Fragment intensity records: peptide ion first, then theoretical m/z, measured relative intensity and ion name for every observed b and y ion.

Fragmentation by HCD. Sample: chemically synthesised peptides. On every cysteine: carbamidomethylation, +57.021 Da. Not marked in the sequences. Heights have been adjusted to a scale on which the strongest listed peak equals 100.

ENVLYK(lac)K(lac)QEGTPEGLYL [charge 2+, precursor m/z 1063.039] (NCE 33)
    132.102 = 3 <y1>
    244.093 = 64 <b2>
    295.165 = 100 <y2>
    343.161 = 90 <b3>
    456.245 = 26 <b4>
    619.309 = 18 <b5>
    691.366 = 97 <y6>
    792.414 = 7 <y7>
    819.425 = 40 <b6>
    849.435 = 4 <y8>
    1019.541 = 23 <b7>
    1147.599 = 10 <b8>
    1276.642 = 12 <b9>
    1306.652 = 5 <y11>
    1333.663 = 5 <b10>
    1434.711 = 7 <b11>

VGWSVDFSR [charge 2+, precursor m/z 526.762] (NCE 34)
    157.097 = 7 <b2>
    175.119 = 9 <y1>
    262.151 = 5 <y2>
    312.161 = 1 <y5 2+>
    343.176 = 4 <b3>
    409.219 = 32 <y3>
    430.208 = 3 <b4>
    448.717 = 1 <y7 2+>
    524.246 = 32 <y4>
    623.315 = 31 <y5>
    710.347 = 100 <y6>
    878.404 = 1 <b8>
    896.426 = 20 <y7>
    953.448 = 61 <y8>

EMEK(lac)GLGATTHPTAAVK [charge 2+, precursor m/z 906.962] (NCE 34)
    147.113 = 48 <y1>
    261.090 = 17 <b2>
    317.218 = 14 <y3>
    586.356 = 100 <y6>
    723.415 = 18 <y7>
    925.510 = 30 <y9>
    1053.569 = 59 <y11>
    1223.674 = 43 <y13>

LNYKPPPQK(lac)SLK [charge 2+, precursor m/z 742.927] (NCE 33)
    147.113 = 6 <y1>
    228.134 = 45 <b2>
    260.197 = 1 <y2>
    347.229 = 2 <y3>
    391.198 = 8 <b3>
    435.258 = 2 <y7 2+>
    483.785 = 9 <y8 2+>
    519.293 = 1 <b4>
    547.345 = 3 <y4>
    547.832 = 2 <y9 2+>
    616.345 = 3 <b5>
    675.404 = 1 <y5>
    772.456 = 14 <y6>
    869.509 = 29 <y7>
    938.509 = 1 <b8>
    966.562 = 100 <y8>
    1094.657 = 4 <y9>
    1257.720 = 1 <y10>

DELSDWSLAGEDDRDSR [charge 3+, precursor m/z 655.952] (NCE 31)
    175.119 = 15 <y1>
    245.077 = 83 <b2>
    262.151 = 53 <y2>
    267.143 = 1 <y4 2+>
    324.657 = 7 <y5 2+>
    358.161 = 10 <b3>
    377.178 = 1 <y3>
    382.170 = 1 <y6 2+>
    445.193 = 4 <b4>
    475.202 = 4 <y8 2+>
    510.721 = 16 <y9 2+>
    533.279 = 7 <y4>
    560.220 = 1 <b5>
    567.263 = 7 <y10 2+>
    610.779 = 33 <y11 2+>
    648.306 = 6 <y5>
    703.818 = 53 <y12 2+>
    761.332 = 28 <y13 2+>
    763.333 = 2 <y6>
    804.848 = 100 <y14 2+>
    861.390 = 57 <y15 2+>
    925.911 = 1 <y16 2+>
    949.397 = 2 <y8>
    1020.434 = 2 <y9>

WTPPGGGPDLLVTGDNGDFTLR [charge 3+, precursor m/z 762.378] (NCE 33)
    175.119 = 32 <y1>
    288.134 = 12 <b2>
    288.203 = 6 <y2>
    326.177 = 1 <y5 2+>
    389.251 = 11 <y3>
    536.319 = 36 <y4>
    548.257 = 5 <y10 2+>
    596.283 = 2 <b6>
    651.346 = 5 <y5>
    653.304 = 3 <b7>
    708.367 = 27 <y6>
    822.410 = 36 <y7>
    865.384 = 18 <b9>
    937.437 = 22 <y8>
    950.974 = 2 <y19 2+>
    978.468 = 24 <b10>
    994.459 = 71 <y9>
    999.500 = 17 <y20 2+>
    1091.552 = 13 <b11>
    1095.506 = 100 <y10>
    1190.620 = 5 <b12>
    1194.575 = 31 <y11>
    1307.659 = 6 <y12>
    1348.690 = 2 <b14>
    1420.743 = 2 <y13>
    1463.717 = 2 <b15>

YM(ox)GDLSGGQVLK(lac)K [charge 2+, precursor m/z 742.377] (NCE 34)
    147.113 = 28 <y1>
    311.106 = 33 <b2>
    347.229 = 62 <y2>
    460.313 = 51 <y3>
    483.154 = 32 <b4>
    559.381 = 16 <y4>
    801.483 = 54 <y7>
    888.515 = 70 <y8>
    1001.599 = 27 <y9>
    1116.626 = 7 <y10>
    1173.647 = 100 <y11>

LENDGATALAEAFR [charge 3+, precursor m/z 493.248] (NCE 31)
    175.119 = 44 <y1>
    243.134 = 20 <b2>
    261.637 = 2 <y4 2+>
    297.156 = 6 <y5 2+>
    322.187 = 18 <y2>
    353.698 = 5 <y6 2+>
    357.177 = 5 <b3>
    393.224 = 32 <y3>
    439.740 = 2 <y8 2+>
    472.204 = 10 <b4>
    522.267 = 57 <y4>
    529.225 = 4 <b5>
    593.304 = 100 <y5>
    600.262 = 10 <b6>
    701.310 = 3 <b7>
    706.388 = 25 <y6>
    772.347 = 5 <b8>
    777.425 = 9 <y7>
    878.473 = 5 <y8>
    885.431 = 5 <b9>

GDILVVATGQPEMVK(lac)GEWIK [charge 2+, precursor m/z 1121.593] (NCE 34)
    147.113 = 8 <y1>
    260.197 = 9 <y2>
    286.140 = 99 <b3>
    399.224 = 69 <b4>
    446.276 = 18 <y3>
    498.292 = 56 <b5>
    575.319 = 7 <y4>
    597.361 = 13 <b6>
    632.340 = 43 <y5>
    769.445 = 6 <b8>
    832.456 = 49 <y6>
    931.525 = 18 <y7>
    1062.565 = 10 <y8>
    1288.661 = 100 <y10>
    1473.741 = 26 <y12>
    1574.788 = 21 <y13>
    1645.825 = 18 <y14>
    1744.894 = 17 <y15>

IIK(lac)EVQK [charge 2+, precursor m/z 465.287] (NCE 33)
    147.113 = 13 <y1>
    227.175 = 19 <b2>
    275.171 = 15 <y2>
    352.203 = 2 <y5 2+>
    374.240 = 21 <y3>
    408.745 = 10 <y6 2+>
    427.292 = 4 <b3>
    503.282 = 22 <y4>
    556.334 = 3 <b4>
    703.398 = 100 <y5>
    816.483 = 39 <y6>